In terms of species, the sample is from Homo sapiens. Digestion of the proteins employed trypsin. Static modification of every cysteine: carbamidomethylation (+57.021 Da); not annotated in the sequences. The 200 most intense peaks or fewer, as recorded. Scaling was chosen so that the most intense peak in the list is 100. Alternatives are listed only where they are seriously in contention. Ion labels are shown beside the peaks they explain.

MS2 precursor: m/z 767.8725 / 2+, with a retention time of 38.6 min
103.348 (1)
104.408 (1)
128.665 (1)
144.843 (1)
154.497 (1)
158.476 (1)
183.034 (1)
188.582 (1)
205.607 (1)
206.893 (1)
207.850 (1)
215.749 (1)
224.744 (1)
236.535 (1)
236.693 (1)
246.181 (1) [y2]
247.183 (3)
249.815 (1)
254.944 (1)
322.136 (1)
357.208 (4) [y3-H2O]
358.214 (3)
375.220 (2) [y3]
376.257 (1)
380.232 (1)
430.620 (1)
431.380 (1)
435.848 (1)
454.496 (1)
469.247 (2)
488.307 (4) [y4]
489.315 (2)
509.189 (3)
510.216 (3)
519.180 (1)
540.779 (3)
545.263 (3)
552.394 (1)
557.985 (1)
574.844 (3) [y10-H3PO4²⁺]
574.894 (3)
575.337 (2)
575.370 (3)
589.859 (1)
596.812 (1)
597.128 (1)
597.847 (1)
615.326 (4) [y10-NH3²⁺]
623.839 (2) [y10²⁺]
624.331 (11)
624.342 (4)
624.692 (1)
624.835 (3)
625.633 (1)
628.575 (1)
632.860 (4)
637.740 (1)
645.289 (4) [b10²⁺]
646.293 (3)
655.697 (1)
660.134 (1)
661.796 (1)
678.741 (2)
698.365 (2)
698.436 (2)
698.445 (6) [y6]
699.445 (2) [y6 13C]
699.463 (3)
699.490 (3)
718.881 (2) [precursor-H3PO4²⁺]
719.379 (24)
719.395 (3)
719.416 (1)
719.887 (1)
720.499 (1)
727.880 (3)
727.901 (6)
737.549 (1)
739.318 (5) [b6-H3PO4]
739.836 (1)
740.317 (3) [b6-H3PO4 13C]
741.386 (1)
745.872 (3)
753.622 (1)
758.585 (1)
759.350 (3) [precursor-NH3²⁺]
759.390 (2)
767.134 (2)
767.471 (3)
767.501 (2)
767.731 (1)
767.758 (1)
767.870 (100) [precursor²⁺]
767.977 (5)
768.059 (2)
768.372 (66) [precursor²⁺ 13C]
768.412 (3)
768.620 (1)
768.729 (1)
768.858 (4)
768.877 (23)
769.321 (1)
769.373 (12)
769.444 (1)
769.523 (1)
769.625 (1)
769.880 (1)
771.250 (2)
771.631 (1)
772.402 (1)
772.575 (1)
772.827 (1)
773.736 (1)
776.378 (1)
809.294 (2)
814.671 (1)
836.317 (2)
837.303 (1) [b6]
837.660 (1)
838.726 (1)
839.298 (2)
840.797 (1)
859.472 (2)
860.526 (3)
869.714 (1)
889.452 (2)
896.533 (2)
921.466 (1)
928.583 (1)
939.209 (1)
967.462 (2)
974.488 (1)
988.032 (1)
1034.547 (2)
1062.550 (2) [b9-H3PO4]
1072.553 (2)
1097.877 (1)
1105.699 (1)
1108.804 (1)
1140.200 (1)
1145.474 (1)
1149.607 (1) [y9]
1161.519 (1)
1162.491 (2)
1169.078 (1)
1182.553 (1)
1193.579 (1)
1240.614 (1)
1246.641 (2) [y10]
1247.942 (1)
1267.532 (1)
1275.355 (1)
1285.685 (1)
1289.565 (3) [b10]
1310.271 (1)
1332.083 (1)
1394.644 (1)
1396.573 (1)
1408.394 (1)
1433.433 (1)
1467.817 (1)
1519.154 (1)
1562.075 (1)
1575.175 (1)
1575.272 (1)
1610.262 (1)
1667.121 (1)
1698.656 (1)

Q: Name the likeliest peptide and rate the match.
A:
1) (ac)-MDPQRS(ph)PLLEVK: 99%

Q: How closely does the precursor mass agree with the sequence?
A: The deviation from the calculated m/z of 767.8704 is +2.7 ppm.